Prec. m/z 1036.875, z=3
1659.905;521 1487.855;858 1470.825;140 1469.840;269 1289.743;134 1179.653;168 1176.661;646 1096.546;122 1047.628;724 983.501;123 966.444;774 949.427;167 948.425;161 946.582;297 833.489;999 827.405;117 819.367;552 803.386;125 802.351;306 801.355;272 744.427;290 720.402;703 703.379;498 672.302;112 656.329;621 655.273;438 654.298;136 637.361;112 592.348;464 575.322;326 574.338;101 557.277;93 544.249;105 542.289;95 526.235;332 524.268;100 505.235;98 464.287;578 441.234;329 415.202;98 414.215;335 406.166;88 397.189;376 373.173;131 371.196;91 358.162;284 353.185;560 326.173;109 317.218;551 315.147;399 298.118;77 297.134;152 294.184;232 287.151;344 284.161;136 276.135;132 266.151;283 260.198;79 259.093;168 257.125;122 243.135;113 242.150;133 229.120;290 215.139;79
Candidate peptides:
1. QWVEEFFPSVSLGDPTLETLLQQFGLK	0.99
Chemical formula: C146H218N32O43; Calculated mass: 3107.5856 Da; Backbone bonds with an ion: 17 of 26; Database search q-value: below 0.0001; Protein: Lipase maturation factor 2 (Lmf2, Q8C3X8)
Fragment ions: int TL at 215.139 | int VE at 229.120 | int LQ at 242.150 | int LE at 243.135 | int QQ at 257.125 | int EE at 259.093 | y(2) at 260.198 | int PSV-H2O at 266.151 | int QF at 276.135 | int PSV at 284.161 | a(2) at 287.151 | b(2)-H2O at 297.134 | b(2)-NH3 at 298.118 | b(2) at 315.147 | y(3) at 317.218 | int VEE at 358.162 | int PSVS at 371.196 | int SLGD at 373.173 | b(3)-NH3 at 397.189 | int EEF at 406.166 | b(3) at 414.215 | int WVE at 415.202 | int PTLE at 441.234 | y(4) at 464.287 | int VEEF at 505.235 | b(4)-NH3 at 526.235 | y(5)-NH3 at 575.322 | y(5) at 592.348 | b(5)-H2O at 654.298 | b(5)-NH3 at 655.273 | b(5) at 672.302 | y(6)-NH3 at 703.379 | y(6) at 720.402 | y(13)²⁺ at 744.427 | b(6)-H2O at 801.355 | b(6)-NH3 at 802.351 | b(6) at 819.367 | y(7) at 833.489 | y(8) at 946.582 | b(7)-H2O at 948.425 | b(7)-NH3 at 949.427 | b(7) at 966.444 | y(9) at 1047.628 | y(10) at 1176.661 | y(11) at 1289.743 | y(13)-H2O at 1469.840 | y(13)-NH3 at 1470.825 | y(13) at 1487.855 | y(15) at 1659.905

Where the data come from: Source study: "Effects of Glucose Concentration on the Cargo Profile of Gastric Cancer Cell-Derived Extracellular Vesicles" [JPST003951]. The biological material was derived from Mus musculus. The proteins had been digested by trypsin. Instrument used: Q Exactive.